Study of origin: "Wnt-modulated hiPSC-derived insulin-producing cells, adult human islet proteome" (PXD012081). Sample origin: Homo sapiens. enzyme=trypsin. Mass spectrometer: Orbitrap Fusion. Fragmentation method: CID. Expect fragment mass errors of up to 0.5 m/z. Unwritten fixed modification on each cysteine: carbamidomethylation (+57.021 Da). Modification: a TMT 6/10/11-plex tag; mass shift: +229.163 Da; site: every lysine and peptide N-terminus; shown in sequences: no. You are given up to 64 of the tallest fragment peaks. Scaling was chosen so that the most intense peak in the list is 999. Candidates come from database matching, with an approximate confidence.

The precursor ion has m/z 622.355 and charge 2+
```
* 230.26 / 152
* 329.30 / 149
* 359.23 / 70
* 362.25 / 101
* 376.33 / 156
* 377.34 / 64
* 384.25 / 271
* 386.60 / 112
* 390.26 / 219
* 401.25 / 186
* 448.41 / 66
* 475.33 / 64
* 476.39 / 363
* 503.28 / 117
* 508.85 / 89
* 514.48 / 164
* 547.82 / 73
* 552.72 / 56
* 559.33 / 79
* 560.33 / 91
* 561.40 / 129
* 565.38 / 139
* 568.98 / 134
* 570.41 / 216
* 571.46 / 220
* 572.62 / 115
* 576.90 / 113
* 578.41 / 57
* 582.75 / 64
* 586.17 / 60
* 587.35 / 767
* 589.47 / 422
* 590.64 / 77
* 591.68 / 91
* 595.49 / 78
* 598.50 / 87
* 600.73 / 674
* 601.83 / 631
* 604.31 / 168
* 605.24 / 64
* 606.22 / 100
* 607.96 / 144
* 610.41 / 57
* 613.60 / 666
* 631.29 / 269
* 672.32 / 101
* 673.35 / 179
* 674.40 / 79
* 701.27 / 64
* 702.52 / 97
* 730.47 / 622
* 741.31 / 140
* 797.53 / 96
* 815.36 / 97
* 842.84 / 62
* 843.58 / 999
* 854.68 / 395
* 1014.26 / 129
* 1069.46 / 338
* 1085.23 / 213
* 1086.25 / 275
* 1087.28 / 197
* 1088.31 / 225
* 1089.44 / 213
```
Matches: {"CLQVLPER": "99%"}
Chemical formula: C51[13C]4H95N14[15N]O15S; Theoretical neutral mass: 1242.6957 Da; Intensity explained: 31%; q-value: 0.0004; Protein: Geranylgeranyl transferase type-1 subunit beta (PGGT1B, P53609); Position in protein: 32-39; Organism: Homo sapiens; Precursor neutral mass: 1242.695 Da
Assigned peaks: 362.25: a1, 384.25: y3-NH3, 390.26: b1, 401.25: y3, 475.33: a2, 503.28: b2, 514.48: y4, 595.49: y5-H2O, 631.29: b3, 730.47: b4, 741.31: y6, 843.58: b5, 854.68: y7, 1069.46: b7